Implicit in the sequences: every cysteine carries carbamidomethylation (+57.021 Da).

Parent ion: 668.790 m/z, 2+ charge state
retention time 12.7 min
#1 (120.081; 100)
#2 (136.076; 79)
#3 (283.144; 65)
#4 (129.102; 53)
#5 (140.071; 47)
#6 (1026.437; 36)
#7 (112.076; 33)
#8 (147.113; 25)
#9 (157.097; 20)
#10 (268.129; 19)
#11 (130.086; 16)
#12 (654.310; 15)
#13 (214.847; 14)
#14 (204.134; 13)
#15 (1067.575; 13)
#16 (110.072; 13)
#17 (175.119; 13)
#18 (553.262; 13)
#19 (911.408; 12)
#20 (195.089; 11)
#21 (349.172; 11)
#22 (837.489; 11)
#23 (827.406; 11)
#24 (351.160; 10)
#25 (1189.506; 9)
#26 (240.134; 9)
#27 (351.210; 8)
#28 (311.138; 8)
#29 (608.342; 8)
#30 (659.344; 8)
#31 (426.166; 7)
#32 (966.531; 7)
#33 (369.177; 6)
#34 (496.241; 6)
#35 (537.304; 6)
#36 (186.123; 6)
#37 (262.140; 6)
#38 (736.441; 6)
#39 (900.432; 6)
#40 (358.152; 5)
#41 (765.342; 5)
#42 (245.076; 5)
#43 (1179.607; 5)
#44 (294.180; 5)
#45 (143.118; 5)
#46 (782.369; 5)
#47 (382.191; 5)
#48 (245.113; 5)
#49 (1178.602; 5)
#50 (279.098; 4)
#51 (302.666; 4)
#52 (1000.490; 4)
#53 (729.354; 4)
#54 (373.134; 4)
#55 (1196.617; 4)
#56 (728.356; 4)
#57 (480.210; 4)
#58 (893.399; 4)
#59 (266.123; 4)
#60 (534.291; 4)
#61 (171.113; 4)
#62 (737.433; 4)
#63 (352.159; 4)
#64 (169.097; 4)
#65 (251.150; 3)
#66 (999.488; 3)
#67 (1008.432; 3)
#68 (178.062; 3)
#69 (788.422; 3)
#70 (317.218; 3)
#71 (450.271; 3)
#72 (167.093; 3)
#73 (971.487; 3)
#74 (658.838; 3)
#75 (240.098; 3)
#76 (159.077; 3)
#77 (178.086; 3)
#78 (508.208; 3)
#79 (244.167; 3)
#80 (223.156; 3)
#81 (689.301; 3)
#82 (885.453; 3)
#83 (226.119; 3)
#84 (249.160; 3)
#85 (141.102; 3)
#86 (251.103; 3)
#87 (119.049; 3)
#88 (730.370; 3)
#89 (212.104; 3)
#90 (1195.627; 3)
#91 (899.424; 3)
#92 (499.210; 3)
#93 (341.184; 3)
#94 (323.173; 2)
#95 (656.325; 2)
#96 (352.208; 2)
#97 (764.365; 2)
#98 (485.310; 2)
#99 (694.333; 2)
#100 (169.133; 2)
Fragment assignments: 147.113 is y1 +K, 262.140 is y2 +D, 349.172 is y3 +S, 496.241 is y4 +F, 553.262 is y5 +G, 654.310 is y6 +T, 782.369 is y7 +Q, 911.408 is y8 +E, 1026.437 is y9 +D, 1189.506 is y10 +Y, 311.138 is b2 +FY, 426.166 is b3 +D, 129.102 is y1-18, 130.086 is y1-17, 245.113 is y2-17, 268.129 is y5-18^2, 764.365 is y7-18, 765.342 is y7-17, 893.399 is y8-18, 1008.432 is y9-18, 283.144 is a2, 159.077 is TG internal, 245.076 is DE internal, 251.103 is YD-28 internal, 279.098 is YD internal, 373.134 is DEQ internal, 120.081 is F immonium, 136.076 is Y immonium
Best hit: FYDEQTGFSDK
Reliability: high
Modifications: none
Theoretical neutral mass: 1335.5619 Da
Intensity explained: 54%
Protein's organism: Brachypodium distachyon

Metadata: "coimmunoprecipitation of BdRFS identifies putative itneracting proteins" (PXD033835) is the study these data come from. Organism of origin: Brachypodium distachyon. The sample: material: leaf; health: healthy; extract: co-immunoprecipitation eluate, in-gel trypsin digest. The enzyme used for digestion was trypsin. Setup: Q Exactive HF, HCD.